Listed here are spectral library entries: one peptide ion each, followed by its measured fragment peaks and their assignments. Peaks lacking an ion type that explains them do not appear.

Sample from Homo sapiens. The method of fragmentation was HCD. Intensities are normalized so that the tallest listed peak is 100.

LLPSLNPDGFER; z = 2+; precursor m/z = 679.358
[120.081:6] = imm(F)
[157.097:5] = PS-CO internal
[167.081:4] = PS-H2O internal
[175.118:7] = y1
[185.091:14] = PS internal
[199.179:19] = a2
[201.122:3] = SL internal
[227.174:5] = b2
[228.131:3] = LN internal
[412.218:26] = PSLN internal
[508.249:25] = y4
[566.274:100] = y10++
[623.284:4] = y5
[720.330:68] = y6
[834.375:33] = y7
[947.451:21] = y8
[1034.487:20] = y9
[1131.541:45] = y10
ID confidence: near certain

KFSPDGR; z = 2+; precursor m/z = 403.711
[120.081:8] = imm(F)
[158.093:8] = y1-NH3
[175.119:19] = y1
[215.114:4] = y2-NH3
[232.140:100] = y2
[259.144:5] = b2-NH3
[276.169:7] = b2
[347.168:8] = y3
[395.203:8] = precursor-NH3++
[427.195:5] = y4-NH3
[444.223:17] = y4
[531.253:84] = y5
[678.318:79] = y6
ID confidence: near certain